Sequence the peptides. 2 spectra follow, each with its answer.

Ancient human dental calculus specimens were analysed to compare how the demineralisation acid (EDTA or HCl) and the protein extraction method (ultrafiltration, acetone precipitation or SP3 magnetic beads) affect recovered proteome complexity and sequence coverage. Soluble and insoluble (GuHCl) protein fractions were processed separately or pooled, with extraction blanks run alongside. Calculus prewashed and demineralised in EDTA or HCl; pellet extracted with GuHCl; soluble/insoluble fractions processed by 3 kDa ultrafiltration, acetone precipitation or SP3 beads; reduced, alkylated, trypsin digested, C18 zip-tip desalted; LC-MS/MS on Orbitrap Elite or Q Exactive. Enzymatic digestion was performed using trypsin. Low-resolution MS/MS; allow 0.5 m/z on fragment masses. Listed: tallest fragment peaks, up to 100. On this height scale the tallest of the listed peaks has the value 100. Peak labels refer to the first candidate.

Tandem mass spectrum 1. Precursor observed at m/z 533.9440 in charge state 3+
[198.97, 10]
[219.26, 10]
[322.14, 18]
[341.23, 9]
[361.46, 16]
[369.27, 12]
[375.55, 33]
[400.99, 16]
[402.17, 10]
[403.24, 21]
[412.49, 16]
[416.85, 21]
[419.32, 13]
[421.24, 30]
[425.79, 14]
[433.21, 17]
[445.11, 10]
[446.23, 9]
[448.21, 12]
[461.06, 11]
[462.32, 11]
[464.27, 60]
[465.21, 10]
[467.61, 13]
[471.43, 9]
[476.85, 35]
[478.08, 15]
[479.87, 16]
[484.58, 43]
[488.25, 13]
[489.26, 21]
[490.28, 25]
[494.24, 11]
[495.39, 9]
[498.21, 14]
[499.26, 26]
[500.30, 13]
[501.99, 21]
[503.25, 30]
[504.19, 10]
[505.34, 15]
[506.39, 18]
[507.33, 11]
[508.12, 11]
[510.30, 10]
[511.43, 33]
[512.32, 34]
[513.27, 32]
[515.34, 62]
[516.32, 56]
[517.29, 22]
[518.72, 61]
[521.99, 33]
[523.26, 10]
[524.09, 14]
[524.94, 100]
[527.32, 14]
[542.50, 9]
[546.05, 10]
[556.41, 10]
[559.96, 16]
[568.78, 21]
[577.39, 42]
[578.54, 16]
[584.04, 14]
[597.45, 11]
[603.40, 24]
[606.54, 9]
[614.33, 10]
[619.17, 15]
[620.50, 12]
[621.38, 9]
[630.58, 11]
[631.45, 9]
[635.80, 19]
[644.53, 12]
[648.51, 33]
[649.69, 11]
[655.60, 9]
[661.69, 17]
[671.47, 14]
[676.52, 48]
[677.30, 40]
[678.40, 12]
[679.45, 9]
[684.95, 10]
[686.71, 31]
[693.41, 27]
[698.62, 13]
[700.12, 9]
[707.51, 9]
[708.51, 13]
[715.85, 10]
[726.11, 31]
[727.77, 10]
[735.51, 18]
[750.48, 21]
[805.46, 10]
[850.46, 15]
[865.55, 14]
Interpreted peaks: 515.34 is y13(3+), 464.27 is y4, 577.39 is y5, 476.85 is b8(2+), 512.32 is b9(2+), 648.51 is y6, 499.26 is y9(2+), 603.40 is b5, 750.48 is b6, 735.51 is y7, 433.21 is b7(2+), 578.54 is y5 M+1, 850.46 is y8, 425.79 is y8(2+), 865.55 is b7, 698.62 is y12(2+), 620.50 is y11(2+), 597.45 is b11(2+), 649.69 is y6 M+1, 465.21 is y4 M+1
Top candidate: GFRIEFN(deam)SALGPYK
Assignment confidence: secure, 99%
Mass error: +0.5 ppm | Explained intensity: 25% | Cleavages seen: 10 of 13

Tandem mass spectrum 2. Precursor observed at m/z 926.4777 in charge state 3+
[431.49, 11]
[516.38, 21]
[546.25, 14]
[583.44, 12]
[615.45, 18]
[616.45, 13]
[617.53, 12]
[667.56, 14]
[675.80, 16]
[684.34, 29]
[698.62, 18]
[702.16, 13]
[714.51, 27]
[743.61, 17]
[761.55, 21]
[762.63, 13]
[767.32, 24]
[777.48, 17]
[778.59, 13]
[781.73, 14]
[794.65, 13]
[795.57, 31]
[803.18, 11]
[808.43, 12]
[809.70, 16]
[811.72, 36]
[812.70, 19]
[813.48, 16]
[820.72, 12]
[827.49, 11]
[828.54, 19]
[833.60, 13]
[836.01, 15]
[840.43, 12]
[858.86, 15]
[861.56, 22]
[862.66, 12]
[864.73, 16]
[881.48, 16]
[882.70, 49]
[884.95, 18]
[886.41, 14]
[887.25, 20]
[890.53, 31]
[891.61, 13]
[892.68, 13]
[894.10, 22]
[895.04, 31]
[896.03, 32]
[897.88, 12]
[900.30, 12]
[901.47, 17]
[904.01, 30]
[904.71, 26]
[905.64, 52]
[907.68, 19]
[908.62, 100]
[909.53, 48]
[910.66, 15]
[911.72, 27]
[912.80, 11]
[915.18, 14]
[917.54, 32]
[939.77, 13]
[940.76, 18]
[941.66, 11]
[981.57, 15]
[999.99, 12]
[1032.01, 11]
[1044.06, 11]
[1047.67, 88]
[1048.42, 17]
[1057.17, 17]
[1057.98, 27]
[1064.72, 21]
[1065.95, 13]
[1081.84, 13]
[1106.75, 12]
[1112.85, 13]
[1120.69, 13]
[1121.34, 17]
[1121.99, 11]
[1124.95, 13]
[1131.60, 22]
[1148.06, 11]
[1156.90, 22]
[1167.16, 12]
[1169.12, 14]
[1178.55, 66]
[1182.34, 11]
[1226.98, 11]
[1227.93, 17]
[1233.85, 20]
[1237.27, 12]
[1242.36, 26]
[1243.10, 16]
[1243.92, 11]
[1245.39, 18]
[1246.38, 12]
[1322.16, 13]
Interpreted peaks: 1047.67 is y19(2+), 1178.55 is y21(2+), 882.70 is b7, 811.72 is b14(2+), 1242.36 is y22(2+), 1156.90 is y10, 1121.34 is y20(2+), 1227.93 is y11, 1106.75 is b9-H2O, 431.49 is y3
Top candidate: M(ox)FQNFPTELLLSLAVEPLTAN(deam)FHK
Assignment confidence: probable, 85%
Mass error: -1.2 ppm | Explained intensity: 17% | Cleavages seen: 8 of 23